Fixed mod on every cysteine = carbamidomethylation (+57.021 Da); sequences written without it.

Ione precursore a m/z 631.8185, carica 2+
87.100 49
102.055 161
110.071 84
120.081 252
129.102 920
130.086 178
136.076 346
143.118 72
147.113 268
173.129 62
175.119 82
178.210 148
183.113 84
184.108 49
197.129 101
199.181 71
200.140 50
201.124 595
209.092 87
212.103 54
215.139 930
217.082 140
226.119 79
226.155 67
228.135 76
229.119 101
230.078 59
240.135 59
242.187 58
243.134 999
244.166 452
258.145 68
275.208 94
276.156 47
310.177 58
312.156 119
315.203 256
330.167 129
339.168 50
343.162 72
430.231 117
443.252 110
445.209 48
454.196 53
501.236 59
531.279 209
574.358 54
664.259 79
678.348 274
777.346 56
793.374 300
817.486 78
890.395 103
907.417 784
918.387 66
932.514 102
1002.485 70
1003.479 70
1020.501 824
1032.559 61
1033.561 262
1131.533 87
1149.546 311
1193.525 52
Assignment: IEINDFTN(deam)APK
How sure: 99%
Modifications: deamidation on N8 | Chemical formula: C56H87N13O20 | Monoisotopic mass: 1261.6190 Da | Precursor error: +2.7 ppm | Share of listed intensity explained: 68% | Bond coverage: 10 of 10 | Observed mass: 1261.622 Da | Residues whose order the peaks leave open: none
Fragment ions:
243.134 b2
215.139 a2
129.102 y1-H2O
1020.501 y9
907.417 y8
244.166 y2
1149.546 y10
793.374 y7
678.348 y6
147.113 y1
315.203 y3
120.081 immonium F
531.279 y5
130.086 y1-NH3
102.055 immonium E
217.082 internal TN(deam)
430.231 y4
890.395 y8-NH3
1131.533 y10-H2O
228.135 internal IN
343.162 internal IND
1003.479 y9-NH3
1002.485 y9-H2O
226.155 y2-H2O
230.078 internal ND
200.140 internal IN-CO
445.209 y8-H2O++

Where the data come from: Sample origin: Borreliella burgdorferi. Sample conditions: run type: fraction series; strain: B31-5A4; extract: total proteome, high pH reversed-phase fractionation; fraction: fraction 10.